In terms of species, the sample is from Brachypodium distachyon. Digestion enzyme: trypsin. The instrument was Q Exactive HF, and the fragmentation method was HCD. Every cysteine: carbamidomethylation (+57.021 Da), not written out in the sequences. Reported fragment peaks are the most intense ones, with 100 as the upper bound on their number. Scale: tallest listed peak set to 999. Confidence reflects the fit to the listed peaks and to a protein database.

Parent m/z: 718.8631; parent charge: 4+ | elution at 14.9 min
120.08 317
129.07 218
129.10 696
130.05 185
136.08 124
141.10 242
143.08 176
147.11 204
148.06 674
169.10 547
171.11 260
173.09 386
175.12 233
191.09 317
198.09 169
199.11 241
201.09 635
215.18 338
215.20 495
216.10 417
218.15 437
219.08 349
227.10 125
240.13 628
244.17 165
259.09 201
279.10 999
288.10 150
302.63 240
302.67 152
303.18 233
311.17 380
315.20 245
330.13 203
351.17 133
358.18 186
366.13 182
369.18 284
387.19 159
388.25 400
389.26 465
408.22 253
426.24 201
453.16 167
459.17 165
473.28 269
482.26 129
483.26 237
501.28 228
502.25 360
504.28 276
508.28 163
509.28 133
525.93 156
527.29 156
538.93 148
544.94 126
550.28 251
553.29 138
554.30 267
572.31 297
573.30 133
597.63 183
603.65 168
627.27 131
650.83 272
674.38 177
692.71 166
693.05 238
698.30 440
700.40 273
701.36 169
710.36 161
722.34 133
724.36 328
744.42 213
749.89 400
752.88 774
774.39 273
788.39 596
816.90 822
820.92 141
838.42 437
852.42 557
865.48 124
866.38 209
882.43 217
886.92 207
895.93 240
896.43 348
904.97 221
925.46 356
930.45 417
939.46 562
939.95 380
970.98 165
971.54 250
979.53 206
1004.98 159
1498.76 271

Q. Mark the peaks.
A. 147.11 y1, 218.15 y2, 315.20 y3, 744.42 y7, 971.54 y10, 701.36 y14++, 1498.76 y15, 749.89 y15++, 820.92 y17++, 904.97 y19++, 603.65 y19+++, 201.09 b2, 330.13 b3, 459.17 b4, 627.27 b6, 698.30 b7, 866.38 b9, 129.10 y1-H2O, 173.09 a2

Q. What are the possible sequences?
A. {"AEEEPAAPAPTPAAAPETAEGAVATKEPAK": "99%"}

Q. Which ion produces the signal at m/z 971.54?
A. The ion observed at m/z 971.54 is y10. It represents the last 10 residues (GAVATKEPAK), charge 1+.

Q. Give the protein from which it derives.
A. Uncharacterized protein (LOC100824270, I1GUX0), residues 48 to 77.

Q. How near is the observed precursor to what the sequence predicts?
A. Theoretical m/z 718.8607; mass error +3.3 ppm.